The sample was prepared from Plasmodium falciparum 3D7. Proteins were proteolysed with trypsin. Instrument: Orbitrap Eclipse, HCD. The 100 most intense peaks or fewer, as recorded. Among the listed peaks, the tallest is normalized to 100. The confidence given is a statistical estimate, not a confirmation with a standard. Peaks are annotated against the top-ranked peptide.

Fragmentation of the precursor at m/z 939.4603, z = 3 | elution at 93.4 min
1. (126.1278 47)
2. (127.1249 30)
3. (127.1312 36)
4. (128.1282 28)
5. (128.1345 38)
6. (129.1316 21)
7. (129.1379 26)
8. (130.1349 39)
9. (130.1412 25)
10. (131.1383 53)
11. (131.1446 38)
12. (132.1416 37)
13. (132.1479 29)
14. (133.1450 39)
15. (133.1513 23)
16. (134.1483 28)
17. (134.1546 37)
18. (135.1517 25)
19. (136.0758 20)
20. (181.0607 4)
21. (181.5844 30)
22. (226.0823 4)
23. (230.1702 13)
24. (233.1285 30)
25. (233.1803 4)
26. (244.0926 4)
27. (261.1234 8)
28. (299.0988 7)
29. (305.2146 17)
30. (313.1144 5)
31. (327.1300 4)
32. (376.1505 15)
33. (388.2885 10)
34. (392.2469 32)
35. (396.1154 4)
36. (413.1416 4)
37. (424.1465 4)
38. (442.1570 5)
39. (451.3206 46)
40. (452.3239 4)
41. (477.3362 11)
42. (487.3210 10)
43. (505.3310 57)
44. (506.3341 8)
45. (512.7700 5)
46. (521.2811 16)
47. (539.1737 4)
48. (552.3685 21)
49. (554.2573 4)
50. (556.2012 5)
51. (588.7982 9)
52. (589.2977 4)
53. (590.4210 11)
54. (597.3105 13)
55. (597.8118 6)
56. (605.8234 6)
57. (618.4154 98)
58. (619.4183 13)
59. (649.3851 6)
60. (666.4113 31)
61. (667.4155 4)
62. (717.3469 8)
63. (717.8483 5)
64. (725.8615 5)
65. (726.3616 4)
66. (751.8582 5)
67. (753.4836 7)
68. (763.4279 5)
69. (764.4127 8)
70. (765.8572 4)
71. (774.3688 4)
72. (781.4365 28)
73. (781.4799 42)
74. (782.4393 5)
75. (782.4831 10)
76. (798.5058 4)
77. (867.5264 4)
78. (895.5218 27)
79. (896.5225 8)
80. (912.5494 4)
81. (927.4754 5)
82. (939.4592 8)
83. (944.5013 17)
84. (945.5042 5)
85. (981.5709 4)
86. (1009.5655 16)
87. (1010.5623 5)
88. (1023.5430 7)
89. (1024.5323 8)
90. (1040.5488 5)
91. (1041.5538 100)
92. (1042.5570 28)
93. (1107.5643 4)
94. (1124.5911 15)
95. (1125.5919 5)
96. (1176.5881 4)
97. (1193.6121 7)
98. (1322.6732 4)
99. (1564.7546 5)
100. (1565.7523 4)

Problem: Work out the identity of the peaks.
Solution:
1041.5538  y6
618.4154  b3
505.3310  b2
131.1383  tag reporter
126.1278  tag reporter
451.3206  y1
781.4799  b4
130.1349  tag reporter
133.1450  tag reporter
131.1446  tag reporter
128.1345  tag reporter
134.1546  tag reporter
132.1416  tag reporter
127.1312  tag reporter
392.2469  b1
666.4113  y3
233.1285  internal PY-CO
127.1249  tag reporter
132.1479  tag reporter
1042.5570  y6 iso1
134.1483  tag reporter
128.1282  tag reporter
781.4365  y4
895.5218  b5
129.1379  tag reporter
130.1412  tag reporter
135.1517  tag reporter
133.1513  tag reporter
129.1316  tag reporter
552.3685  y2
136.0758  imm. Y
305.2146  cleaved tag
944.5013  y5
521.2811  y6^2
1009.5655  b6
1124.5911  b7
376.1505  internal PYD
619.4183  b3 iso1
590.4210  a3
477.3362  a2
782.4831  b4 iso1
487.3210  b2-H2O
896.5225  b5 iso1
506.3341  b2 iso1
1024.5323  y6-NH3
939.4592  prec^3
261.1234  internal PY
764.4127  y4-NH3
1193.6121  b8-H3PO4
1023.5430  y6-H2O
753.4836  a4
649.3851  y3-NH3
1010.5623  b6 iso1
1564.7546  b11-H3PO4
512.7700  y6-NH3^2
1125.5919  b7 iso1
945.5042  y5 iso1
782.4393  y4 iso1
763.4279  y4-H2O
927.4754  y5-NH3
244.0926  internal EN
867.5264  a5
667.4155  y3 iso1
452.3239  y1 iso1
226.0823  internal EN-H2O
1107.5643  b7-NH3
981.5709  a6
1565.7523  b11-H3PO4 iso1

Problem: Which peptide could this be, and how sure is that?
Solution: [TMTpro]-SIIYNNDS[Phospho]QENIPYDNTK[TMTpro], almost certain, 99%